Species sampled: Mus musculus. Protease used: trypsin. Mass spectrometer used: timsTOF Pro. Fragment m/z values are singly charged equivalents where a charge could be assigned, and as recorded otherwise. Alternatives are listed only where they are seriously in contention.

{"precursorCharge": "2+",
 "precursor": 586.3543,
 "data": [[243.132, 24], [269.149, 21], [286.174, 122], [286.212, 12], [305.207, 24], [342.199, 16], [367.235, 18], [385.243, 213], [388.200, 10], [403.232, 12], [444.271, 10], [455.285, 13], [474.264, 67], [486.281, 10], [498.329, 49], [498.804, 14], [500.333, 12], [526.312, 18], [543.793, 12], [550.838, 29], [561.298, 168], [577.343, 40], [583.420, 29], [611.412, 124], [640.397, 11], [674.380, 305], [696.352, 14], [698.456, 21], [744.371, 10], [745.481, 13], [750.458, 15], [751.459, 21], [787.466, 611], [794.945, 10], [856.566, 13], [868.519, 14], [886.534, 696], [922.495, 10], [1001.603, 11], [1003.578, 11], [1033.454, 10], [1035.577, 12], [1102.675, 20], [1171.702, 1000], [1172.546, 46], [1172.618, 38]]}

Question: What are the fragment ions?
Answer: b2-NH3 269.15, b2 286.17, b3-H2O 367.24, b3 385.24, y3 403.23, y4 474.26, b4 498.33, y9++ 550.84, y5 561.30, prec-H2O++ 577.34, a5 583.42, b5 611.41, y6 674.38, b7-H2O 751.46, y7 787.47, y8-H2O 868.52, y8 886.53, prec 1171.70

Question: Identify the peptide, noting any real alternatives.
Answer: AK(+86.04)VLLSALDR
Certainty: 0.90
Next best: none in contention

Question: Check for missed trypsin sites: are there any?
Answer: Zero missed sites.

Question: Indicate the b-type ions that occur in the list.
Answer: b2, b3, b4 and b5.

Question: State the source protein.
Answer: C-1-tetrahydrofolate synthase, cytoplasmic (Mthfd1, Q922D8), residues 353 to 362.

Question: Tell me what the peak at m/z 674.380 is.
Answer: m/z 674.380 is assigned as y6, that is, the last 6 residues (LSALDR), charge 1+.